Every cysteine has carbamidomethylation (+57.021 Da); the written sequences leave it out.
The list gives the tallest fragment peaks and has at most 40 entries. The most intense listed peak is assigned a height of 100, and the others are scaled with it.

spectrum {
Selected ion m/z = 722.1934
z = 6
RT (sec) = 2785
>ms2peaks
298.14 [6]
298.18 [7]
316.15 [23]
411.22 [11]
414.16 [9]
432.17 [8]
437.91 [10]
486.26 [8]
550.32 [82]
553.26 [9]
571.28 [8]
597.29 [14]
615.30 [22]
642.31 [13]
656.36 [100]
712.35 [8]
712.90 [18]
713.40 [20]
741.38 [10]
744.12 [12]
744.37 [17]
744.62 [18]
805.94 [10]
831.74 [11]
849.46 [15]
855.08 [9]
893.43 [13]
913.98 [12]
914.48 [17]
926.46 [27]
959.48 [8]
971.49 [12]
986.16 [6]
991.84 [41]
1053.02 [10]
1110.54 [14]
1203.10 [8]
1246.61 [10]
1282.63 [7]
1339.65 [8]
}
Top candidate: TVDVAEPLSGSEAVPVVDASGKDYDESWIPDHHINRPVAR 99%
Matched intensity: 82%
From protein: Uncharacterized protein (FUG_LOCUS343162, A0A2H3HU43)
Protein's organism: Gibberella zeae
Neutral mass: 4327.117 Da
Labelled peaks: 298.14 b3-H2O, 298.18 PLS internal, 316.15 b3, 411.22 AEPL internal, 437.91 y11^3+, 486.26 b5, 550.32 y9^2+, 571.28 PLSGSE internal, 597.29 b6-H2O, 615.30 b6, 656.36 y11^2+, 712.35 b7, 712.90 y12^2+, 713.40 y12^2+ isotope, 805.94 y13^2+, 849.46 y14^2+, 855.08 y22^3+, 893.43 y23^3+, 913.98 y15^2+, 914.48 y15^2+ isotope, 926.46 y24^3+, 959.48 y25^3+, 971.49 y16^2+, 991.84 y26^3+, 1053.02 y17^2+, 1110.54 y18^2+, 1203.10 y20^2+, 1246.61 y21^2+, 1339.65 y23^2+

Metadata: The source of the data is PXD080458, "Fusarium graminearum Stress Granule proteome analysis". Organism of origin: Fusarium graminearum. Stress granule-enriched fraction separated by SDS-PAGE; bands excised and trypsin digested; EASY-nLC-1000 with PepMap C18, 90 min gradient; Q Exactive, positive mode, data-dependent top-10 HCD. Experimental condition: extract: stress granule-enriched fraction. The proteins had been digested by trypsin. The measurements were made on Q Exactive.